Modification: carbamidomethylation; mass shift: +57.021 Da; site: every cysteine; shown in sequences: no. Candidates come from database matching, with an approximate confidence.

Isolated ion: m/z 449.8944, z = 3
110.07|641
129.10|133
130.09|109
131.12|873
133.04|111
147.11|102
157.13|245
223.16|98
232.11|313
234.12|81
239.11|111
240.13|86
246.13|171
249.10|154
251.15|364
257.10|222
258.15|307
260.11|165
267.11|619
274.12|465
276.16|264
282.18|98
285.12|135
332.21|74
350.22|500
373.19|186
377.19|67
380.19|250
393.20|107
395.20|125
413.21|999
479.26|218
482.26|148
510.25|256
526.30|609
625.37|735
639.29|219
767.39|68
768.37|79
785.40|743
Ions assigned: immonium H (110.07)
Leading candidate: TQYEHSVQISR
Certainty: 0.60
Alternative assignments: other - 0.40
Precursor neutral mass: 1346.661 Da

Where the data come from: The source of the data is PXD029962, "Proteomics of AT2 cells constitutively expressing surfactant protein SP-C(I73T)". Sample organism: Mus musculus. Sample details: strain: C57BL/6J; material: isolated lung alveolar type 2 cells; genotype: wild type (WT/CreERT). Digest: trypsin. Instrument: Q Exactive HF (fragmentation by HCD).